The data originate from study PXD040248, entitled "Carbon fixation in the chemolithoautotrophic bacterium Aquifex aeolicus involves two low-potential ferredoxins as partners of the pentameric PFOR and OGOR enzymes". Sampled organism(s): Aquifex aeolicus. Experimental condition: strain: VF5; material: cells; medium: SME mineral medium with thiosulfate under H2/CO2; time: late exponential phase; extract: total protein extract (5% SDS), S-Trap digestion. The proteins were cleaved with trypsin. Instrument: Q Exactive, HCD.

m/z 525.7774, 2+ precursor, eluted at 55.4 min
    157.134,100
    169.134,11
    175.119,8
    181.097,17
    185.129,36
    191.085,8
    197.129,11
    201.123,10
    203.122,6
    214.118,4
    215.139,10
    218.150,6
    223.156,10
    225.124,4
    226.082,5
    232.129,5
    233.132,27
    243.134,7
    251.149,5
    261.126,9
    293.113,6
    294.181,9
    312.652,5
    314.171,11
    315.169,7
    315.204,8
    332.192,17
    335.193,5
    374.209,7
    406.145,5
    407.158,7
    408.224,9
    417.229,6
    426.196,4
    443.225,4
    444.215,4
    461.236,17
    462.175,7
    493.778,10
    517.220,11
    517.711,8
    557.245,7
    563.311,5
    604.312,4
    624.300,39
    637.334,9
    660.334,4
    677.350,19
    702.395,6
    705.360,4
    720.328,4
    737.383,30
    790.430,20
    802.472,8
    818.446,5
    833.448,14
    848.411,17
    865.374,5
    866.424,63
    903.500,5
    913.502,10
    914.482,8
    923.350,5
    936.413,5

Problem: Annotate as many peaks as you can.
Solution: 157.13 -> a2, 866.42 -> y7, 624.30 -> y5, 185.13 -> b2, 737.38 -> y6, 461.24 -> y4, 848.41 -> y7-H2O, 332.19 -> y3, 314.17 -> b3, 215.14 -> int IE-CO, 201.12 -> y2-NH3, 407.16 -> int YEN, 243.13 -> int IE, 315.17 -> y3-NH3, 293.11 -> int YE, 218.15 -> y2, 312.65 -> y5^2, 225.12 -> int IE-H2O, 443.23 -> y4-H2O

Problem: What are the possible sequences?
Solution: AIELYENAK (0.99)

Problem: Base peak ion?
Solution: m/z: 157.134 | Ion: a2 | Description: the first 2 residues (AI), charge 1+, minus CO